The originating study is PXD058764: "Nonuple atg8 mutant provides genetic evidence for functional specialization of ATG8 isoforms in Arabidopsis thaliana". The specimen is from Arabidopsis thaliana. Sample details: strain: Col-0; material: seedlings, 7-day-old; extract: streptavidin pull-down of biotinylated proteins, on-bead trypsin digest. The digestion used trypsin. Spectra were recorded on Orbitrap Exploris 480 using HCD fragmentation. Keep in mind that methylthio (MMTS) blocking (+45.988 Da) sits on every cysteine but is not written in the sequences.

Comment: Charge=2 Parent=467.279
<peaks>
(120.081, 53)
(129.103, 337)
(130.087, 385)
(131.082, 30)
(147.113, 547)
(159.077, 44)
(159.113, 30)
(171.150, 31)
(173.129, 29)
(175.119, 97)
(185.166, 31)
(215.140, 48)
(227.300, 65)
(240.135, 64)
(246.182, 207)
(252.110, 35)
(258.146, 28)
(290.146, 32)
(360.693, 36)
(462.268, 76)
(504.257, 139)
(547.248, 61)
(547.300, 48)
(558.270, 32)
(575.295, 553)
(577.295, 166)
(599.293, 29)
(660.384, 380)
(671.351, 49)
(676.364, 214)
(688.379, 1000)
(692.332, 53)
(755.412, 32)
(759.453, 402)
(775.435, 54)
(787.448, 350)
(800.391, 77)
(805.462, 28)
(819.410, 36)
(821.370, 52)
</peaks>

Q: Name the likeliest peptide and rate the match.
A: RFAEALVK
Conf.: firm, 99%

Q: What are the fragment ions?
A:
F immonium 120.081
y1-18 129.103
y1-17 130.087
y1 147.113
y2 246.182
b4 504.257
a5 547.300
b5-17 558.270
b5 575.295
a6 660.384
b6-17 671.351
b6 688.379
a7 759.453
b7 787.448

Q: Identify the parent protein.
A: Peroxidase 44 (PER44, Q93V93), residues 280 to 287 (other genes whose proteins hold it: 1).

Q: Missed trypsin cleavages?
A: Missed after R1; count 1.